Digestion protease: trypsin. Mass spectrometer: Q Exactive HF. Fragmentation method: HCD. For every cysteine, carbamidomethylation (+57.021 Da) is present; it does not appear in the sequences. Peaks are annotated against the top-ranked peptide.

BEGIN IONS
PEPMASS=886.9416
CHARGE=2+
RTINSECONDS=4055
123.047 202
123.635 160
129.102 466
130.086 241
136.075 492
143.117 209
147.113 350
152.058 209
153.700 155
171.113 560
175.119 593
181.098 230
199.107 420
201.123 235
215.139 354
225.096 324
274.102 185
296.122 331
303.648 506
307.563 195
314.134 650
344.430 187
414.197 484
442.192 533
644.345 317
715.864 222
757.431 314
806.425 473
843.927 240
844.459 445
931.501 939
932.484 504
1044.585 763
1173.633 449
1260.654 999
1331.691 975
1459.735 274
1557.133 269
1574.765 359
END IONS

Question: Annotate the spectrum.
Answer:
175.119  y1
644.345  y5
757.431  y6
844.459  y7
931.501  y8
1044.585  y9
1173.633  y10
1260.654  y11
1331.691  y12
1459.735  y14
1574.765  y15
199.107  b2
314.134  b3
442.192  b5
181.098  b2-H2O
296.122  b3-H2O
171.113  a2
414.197  a5
201.123  LS internal
274.102  TDG internal

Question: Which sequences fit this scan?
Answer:
* PTDGAASELSSIQNLNR	99%